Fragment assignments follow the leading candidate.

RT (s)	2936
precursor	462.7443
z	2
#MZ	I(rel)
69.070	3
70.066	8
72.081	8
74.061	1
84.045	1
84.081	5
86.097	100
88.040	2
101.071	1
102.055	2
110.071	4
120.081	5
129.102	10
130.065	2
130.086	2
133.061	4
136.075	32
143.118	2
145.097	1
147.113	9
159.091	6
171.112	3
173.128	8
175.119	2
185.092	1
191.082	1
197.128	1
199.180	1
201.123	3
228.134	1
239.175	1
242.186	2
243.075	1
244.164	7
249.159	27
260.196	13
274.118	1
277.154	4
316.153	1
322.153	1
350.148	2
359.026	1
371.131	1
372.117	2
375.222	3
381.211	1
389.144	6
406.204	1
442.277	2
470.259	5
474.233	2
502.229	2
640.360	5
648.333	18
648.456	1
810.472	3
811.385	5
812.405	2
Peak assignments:
86.097 immonium L/I
136.075 immonium Y
249.159 a2
648.333 y5
260.196 y2
129.102 y1-H2O
147.113 y1
159.091 immonium W
389.144 int. WSD
84.081 immonium K-NH3
277.154 b2
375.222 y3
130.086 y1-NH3
350.148 int. YW
88.040 immonium D
242.186 y2-H2O
502.229 int. WSDL
322.153 int. YW-CO
274.118 int. WS
406.204 y6²⁺
Proposed peptide: IYWSDLK
Est. probability: 0.98
Molecular formula: C45H65N9O12
Error: -1.3 ppm
Share of listed intensity explained: 70%
Bond coverage: 5 of 6
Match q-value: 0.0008
Protein match: Low-density lipoprotein receptor-related protein 2 (LRP2, F1N6H1)
Position in protein: 4241-4247
Residues whose order the peaks leave open: W3-S4

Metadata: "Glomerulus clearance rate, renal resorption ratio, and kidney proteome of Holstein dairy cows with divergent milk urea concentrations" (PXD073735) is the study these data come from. Species: Bos taurus. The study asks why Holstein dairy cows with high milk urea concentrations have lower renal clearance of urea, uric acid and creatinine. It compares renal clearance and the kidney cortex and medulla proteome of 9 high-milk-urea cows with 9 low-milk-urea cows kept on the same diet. Experimental condition: strain: German Holstein; material: kidney cortex and medulla; medium: total mixed ration, 15% crude protein. Proteins were proteolysed with trypsin. MS/MS acquired on Q Exactive HF.